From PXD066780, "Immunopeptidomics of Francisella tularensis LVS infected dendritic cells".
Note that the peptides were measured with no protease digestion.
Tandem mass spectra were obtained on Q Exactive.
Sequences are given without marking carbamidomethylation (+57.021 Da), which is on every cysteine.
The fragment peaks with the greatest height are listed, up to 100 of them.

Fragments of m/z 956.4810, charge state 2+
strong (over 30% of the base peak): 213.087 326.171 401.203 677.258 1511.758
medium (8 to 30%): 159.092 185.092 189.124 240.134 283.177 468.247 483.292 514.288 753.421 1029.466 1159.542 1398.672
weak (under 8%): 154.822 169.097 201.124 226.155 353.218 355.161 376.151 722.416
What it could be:
#1 GPKSIPDYWDPAALPDLG (90%)
Mods: none | Cleavages seen: 6 of 17 | Species: Mus musculus
Identified fragments:
189.124,y2
401.203,y4
514.288,y5
753.421,y8
283.177,b3
483.292,b5
1159.542,b10
1398.672,b13
1511.758,b14
169.097,int. PA
185.092,int. PD-CO
201.124,int. SI
213.087,int. PD
226.155,int. PK
240.134,int. PAA
326.171,int. IPD
353.218,int. PAAL
355.161,int. DPAA
376.151,int. PDY
677.258,int. PDYWD
159.092,Imm-W